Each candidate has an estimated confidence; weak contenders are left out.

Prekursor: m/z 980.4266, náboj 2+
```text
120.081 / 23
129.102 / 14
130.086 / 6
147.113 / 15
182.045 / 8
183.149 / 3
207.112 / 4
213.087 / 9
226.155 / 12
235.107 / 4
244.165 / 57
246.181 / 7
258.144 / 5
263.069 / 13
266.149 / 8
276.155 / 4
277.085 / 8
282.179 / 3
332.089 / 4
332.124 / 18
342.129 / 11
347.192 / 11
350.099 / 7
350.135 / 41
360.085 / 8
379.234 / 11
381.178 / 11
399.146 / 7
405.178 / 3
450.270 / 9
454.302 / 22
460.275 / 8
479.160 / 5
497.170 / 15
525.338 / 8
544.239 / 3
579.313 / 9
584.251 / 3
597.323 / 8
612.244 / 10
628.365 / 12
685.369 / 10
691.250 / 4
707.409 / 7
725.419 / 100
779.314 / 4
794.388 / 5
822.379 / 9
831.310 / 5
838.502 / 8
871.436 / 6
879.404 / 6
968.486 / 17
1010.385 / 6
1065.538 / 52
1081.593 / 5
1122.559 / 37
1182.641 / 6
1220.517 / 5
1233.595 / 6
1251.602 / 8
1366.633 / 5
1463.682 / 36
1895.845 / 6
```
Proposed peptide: FSDM(ox)PDEGPPGEC(cam)APLPK (0.99)
Molecular formula: C84H126N20O30S2
Share of listed intensity explained: 63%
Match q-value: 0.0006
Precursor neutral mass: 1958.839 Da
What each peak is: 244.165 -> y2; 1065.538 -> y10; 350.135 -> b3; 1122.559 -> y11; 1463.682 -> y14; 120.081 -> F immonium; 454.302 -> y4; 332.124 -> b3-H2O; 968.486 -> y9; 147.113 -> y1; 497.170 -> b4; 129.102 -> y1-H2O; 263.069 -> internal-DM(ox); 226.155 -> y2-H2O; 381.178 -> internal-EGPP; 379.234 -> internal-APLP; 342.129 -> internal-PDE; 685.369 -> y6; 612.244 -> internal-PPGEC(cam)A; 213.087 -> internal-PD; 1251.602 -> y12; 525.338 -> y5; 350.099 -> internal-SDM(ox); 871.436 -> y8; 130.086 -> y1-NH3; 1233.595 -> y12-H2O; 479.160 -> b4-H2O; 1366.633 -> y13; 831.310 -> b8-CH4SO; 332.089 -> internal-SDM(ox)-H2O; 235.107 -> b2; 207.112 -> a2; 282.179 -> internal-APL

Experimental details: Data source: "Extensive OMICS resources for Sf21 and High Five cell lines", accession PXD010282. The study's record names Spodoptera frugiperda and Trichoplusia ni. Sample conditions: strain: Sf21; material: cells; extract: tryptic peptides, high pH reversed-phase prefractionated; method: MaxQuant Andromeda peak list, HCD FTMS. The digestion used trypsin. These are deconvoluted peaks, so an ion of higher charge, the precursor included, can appear at its 1+ m/z.